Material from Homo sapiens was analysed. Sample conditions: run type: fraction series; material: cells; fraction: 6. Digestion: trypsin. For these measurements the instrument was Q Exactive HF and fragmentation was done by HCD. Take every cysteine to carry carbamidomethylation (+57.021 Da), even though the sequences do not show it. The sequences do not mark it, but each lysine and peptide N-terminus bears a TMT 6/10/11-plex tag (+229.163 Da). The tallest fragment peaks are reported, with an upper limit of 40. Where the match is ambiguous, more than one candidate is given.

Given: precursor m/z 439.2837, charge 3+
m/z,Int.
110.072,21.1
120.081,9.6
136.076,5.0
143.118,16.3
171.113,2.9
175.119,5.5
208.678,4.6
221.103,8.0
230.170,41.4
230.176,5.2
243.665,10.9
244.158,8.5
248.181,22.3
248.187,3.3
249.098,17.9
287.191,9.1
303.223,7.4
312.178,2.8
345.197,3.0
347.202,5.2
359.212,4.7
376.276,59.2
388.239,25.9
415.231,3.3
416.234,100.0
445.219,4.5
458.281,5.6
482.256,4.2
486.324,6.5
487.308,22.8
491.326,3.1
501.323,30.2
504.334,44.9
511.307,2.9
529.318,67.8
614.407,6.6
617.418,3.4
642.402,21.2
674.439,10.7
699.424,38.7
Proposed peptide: GEIIGIQK [0.99]
PTMs: only the fixed ones; Formula: C54[13C]8H108N12[15N]2O16; Precursor mass error: +1.2 ppm; Explained intensity: 77%; Protein match: Transmembrane protein 45B (TMEM45B, Q96B21); Protein positions: 250-257; Observed mass: 1314.829 Da
Peak annotations:
143.118: internal-IG-CO
171.113: internal-IG
230.170: tag ion
244.158: y(2)-NH3(2+)
287.191: b(1)
376.276: y(1)
388.239: a(2)
416.234: b(2)
486.324: y(2)-H2O
487.308: y(2)-NH3
501.323: a(3)
504.334: y(2)
511.307: b(3)-H2O
529.318: b(3)
614.407: a(4)
617.418: y(3)
642.402: b(4)
674.439: y(4)
699.424: b(5)